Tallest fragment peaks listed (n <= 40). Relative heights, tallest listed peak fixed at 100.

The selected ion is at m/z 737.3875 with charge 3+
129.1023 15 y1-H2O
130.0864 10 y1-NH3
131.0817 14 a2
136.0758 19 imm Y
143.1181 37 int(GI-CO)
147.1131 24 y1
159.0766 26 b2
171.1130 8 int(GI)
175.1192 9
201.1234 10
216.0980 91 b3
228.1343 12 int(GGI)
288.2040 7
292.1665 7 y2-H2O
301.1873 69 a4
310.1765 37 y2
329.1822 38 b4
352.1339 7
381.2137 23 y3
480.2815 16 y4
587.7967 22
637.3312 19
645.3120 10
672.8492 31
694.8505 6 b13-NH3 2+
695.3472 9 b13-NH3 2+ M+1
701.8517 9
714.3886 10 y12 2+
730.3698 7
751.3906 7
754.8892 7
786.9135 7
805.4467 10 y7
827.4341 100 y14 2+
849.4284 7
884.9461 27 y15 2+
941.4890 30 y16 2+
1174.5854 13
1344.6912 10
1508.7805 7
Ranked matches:
#1 TGGIIDPEESHRLPVEVAYK - 99%
Modifications: none
Elemental formula: C98H156N26O32
Precursor error: +1.3 ppm
Taxon: Homo sapiens
Observed mass: 2209.141 Da
Residues whose order the peaks leave open: T1-G2, P7-E8, E9-L13, P14-E16

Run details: The sample originates from Homo sapiens. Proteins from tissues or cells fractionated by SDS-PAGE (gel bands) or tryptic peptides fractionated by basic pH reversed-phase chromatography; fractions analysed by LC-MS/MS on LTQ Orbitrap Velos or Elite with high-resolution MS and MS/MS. Sample conditions: clinical group: histologically normal; time: adult; material: monocytes; extract: basic reversed-phase peptide fractionation; method: basic reversed-phase fractionation, LTQ Orbitrap Elite; fraction: 08. Fragmentation: HCD.